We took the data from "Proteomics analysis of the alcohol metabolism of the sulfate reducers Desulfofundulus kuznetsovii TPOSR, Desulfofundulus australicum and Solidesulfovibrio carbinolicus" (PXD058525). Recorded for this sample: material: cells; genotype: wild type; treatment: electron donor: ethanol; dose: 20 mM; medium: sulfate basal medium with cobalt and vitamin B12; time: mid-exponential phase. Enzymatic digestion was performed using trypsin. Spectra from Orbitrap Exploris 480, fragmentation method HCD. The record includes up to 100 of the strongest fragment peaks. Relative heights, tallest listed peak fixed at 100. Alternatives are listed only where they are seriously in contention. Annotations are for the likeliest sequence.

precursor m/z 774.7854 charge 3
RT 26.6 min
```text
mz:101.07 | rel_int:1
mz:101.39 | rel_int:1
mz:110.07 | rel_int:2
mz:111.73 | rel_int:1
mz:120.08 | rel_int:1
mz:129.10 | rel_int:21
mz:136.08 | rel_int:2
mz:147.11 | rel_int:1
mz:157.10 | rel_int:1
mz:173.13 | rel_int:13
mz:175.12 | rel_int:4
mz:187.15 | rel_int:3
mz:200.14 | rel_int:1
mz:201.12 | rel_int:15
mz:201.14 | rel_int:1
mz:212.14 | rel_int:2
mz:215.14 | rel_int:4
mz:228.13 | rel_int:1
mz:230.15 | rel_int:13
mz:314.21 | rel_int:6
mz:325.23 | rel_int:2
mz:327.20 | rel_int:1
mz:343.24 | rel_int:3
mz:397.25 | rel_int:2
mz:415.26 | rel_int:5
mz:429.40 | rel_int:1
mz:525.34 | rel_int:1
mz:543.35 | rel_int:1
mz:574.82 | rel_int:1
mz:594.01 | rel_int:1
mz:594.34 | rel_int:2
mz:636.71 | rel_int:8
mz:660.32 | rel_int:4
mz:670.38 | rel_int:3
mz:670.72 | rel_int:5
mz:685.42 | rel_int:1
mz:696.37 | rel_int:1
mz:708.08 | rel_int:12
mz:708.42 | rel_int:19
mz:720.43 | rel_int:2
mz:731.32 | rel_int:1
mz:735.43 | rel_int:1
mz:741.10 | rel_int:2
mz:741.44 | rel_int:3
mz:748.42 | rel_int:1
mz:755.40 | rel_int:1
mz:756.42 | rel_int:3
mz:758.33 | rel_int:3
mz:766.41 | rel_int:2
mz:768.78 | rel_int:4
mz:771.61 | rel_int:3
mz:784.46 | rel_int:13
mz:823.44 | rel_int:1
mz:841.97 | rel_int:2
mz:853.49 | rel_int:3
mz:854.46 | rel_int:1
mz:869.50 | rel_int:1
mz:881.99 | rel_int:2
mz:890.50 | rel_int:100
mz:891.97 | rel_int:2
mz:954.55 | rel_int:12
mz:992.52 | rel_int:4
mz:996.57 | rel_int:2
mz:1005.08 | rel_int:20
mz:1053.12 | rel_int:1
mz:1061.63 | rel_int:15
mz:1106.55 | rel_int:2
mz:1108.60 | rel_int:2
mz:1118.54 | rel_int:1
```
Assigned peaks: y1 +R 175.12, y8 853.49, y13++ 720.43, y14++ +Q 784.46, y15++ +D 841.97, y16++ +P 890.50, y17++ +K 954.55, y18++ +T 1005.08, y19++ +L 1061.63, y19+++ 708.08, y20+++ +V 741.10, b2 +TV 201.12, b3 +L 314.21, b4 +T 415.26, b5 +K 543.35, b13++ 735.43, y16-NH3++ 881.99, y18-NH3++ 996.57, b4-H2O 397.25, b5-H2O 525.34, a2 173.13, precursor-H2O+++ 768.78, internal-LT-CO 187.15, internal-TK-H2O 212.14, internal-LT 215.14, internal-TK 230.15, internal-TKP 327.20, internal-LTK 343.24, imm. Q 101.07, imm. F 120.08, y19+++ iso1 708.42, y20+++ iso1 741.44
Suggested sequence: TVLTKPDQAVFLRPQLPGSVR
How sure: 99%
Also possible: none
Intensity explained: 75%; Cleavages seen: 10 of 20; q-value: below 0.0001; Residues whose order the peaks leave open: A9-R13, P14-V20